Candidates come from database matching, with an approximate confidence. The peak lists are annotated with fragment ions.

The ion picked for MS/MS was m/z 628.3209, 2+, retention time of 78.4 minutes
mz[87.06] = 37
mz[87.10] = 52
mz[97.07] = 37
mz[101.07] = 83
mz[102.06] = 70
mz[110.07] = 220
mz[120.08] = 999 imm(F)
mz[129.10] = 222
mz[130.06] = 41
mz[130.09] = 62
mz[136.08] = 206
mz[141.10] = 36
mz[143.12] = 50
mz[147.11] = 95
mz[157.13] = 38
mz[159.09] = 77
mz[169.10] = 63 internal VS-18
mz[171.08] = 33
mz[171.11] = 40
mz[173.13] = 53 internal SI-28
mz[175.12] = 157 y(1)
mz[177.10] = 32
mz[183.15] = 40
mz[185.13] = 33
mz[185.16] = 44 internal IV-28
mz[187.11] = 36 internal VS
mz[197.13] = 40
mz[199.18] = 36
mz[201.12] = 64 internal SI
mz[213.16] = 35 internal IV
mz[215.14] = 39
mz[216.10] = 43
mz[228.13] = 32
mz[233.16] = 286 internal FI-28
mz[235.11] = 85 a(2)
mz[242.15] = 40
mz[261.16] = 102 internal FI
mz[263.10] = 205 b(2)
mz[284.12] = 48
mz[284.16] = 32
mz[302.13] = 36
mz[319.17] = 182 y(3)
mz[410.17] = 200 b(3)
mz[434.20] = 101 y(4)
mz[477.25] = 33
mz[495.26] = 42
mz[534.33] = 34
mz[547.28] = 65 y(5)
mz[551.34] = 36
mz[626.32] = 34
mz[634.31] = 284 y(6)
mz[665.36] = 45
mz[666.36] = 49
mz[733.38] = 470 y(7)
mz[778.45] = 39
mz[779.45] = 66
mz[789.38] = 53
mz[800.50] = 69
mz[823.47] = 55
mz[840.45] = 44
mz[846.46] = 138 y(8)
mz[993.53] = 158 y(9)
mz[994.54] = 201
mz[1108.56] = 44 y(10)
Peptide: FDFIVSIN[+0.9840]GSR
Reliability: near certain
Mods: deamidation on N8; Calculated monoisotopic mass: 1254.6245 Da; Intensity explained: 59%; Bond coverage: 9 of 10; From protein: Golgi reassembly-stacking protein 2 (GORASP2, Q9H8Y8); Position in protein: 37-47; Protein's organism: Homo sapiens; Precursor neutral mass: 1254.627 Da

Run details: Sample organism: Homo sapiens. Experimental condition: material: lung tissue; clinical group: lung adenocarcinoma tumor; method: nanoLC-MS/MS, Q Exactive Plus, data-dependent, label-free. Fragment ions were generated by HCD.